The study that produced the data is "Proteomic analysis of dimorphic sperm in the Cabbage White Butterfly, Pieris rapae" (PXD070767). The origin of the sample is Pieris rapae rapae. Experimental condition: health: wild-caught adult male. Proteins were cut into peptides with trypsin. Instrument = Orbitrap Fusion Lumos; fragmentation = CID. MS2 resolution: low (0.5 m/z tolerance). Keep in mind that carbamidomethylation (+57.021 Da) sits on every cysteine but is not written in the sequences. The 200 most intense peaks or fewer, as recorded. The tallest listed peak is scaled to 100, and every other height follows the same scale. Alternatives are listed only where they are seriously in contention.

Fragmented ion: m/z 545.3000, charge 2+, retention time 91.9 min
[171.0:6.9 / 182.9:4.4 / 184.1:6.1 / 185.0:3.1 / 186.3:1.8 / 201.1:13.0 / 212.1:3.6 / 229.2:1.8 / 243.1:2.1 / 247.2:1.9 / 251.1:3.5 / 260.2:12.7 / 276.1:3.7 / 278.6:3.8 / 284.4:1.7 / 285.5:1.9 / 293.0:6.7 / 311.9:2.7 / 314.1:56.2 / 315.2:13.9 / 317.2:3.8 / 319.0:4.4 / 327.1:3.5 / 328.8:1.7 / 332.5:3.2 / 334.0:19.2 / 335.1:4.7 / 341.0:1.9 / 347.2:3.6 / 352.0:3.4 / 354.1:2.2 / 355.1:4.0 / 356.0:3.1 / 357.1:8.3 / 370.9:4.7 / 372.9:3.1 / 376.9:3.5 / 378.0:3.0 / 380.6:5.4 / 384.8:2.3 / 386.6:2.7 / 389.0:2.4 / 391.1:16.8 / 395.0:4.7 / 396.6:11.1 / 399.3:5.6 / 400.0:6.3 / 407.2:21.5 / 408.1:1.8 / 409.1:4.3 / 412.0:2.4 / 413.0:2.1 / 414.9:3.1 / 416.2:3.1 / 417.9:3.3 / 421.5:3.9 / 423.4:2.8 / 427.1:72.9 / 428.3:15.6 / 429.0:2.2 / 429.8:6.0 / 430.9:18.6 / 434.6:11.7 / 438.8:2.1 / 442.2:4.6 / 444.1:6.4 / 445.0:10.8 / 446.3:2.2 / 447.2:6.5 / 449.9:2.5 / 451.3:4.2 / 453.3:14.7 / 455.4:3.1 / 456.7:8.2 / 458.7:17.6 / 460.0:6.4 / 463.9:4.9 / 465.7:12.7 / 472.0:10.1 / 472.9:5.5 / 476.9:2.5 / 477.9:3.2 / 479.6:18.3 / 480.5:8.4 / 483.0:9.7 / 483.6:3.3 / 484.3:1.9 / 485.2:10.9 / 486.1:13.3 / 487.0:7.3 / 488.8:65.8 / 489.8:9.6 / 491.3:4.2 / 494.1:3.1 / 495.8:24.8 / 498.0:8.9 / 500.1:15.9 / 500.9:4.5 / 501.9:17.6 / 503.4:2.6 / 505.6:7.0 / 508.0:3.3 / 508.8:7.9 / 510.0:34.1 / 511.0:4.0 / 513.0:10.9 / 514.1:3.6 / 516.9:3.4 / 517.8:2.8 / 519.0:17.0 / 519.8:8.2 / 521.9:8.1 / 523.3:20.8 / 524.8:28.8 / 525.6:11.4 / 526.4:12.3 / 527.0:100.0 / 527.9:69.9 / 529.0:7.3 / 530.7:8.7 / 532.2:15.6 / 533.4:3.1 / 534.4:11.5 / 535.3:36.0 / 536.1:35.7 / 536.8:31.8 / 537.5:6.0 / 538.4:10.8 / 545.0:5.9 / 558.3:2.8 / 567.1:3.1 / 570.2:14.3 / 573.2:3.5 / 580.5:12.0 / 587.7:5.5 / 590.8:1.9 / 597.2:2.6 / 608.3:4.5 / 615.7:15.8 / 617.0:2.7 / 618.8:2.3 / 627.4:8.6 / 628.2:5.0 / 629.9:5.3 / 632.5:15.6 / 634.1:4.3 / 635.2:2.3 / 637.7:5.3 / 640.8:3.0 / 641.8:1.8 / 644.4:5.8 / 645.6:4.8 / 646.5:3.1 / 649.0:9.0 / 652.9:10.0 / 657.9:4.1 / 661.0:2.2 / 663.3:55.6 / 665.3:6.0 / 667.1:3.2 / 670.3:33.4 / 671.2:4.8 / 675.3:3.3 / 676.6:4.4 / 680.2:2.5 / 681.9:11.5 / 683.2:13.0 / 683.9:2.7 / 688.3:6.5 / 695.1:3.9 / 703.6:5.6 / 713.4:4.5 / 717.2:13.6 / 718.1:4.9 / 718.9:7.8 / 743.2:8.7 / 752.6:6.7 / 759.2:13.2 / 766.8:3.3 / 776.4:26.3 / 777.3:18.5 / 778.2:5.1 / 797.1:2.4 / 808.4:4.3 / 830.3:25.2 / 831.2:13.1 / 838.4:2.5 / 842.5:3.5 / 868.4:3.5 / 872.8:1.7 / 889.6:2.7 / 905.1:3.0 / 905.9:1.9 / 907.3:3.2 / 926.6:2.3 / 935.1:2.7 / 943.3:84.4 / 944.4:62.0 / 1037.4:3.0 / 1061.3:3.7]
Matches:
1. [Acetyl]-AAEIQQFIK (confidence 0.99)
Molecular formula: C50H80N12O15
Monoisotopic mass: 1088.5866 Da
Share of listed intensity explained: 28%
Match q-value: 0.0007
Measured neutral mass: 1088.585 Da
Residues the ladder does not order: none
Ion assignments:
- y2+, 260.2
- b3+, 314.1
- y3+, 407.2
- y3+ isotope, 408.1
- b4-H2O+, 409.1
- b4+, 427.1
- y7++, 453.3
- y8++, 488.8
- y4+, 535.3
- y5+, 663.3
- b6-H2O+, 665.3
- b6+, 683.2
- y6+, 776.4
- b7+, 830.3
- b7+ isotope, 831.2
- b8+, 943.3
- b8+ isotope, 944.4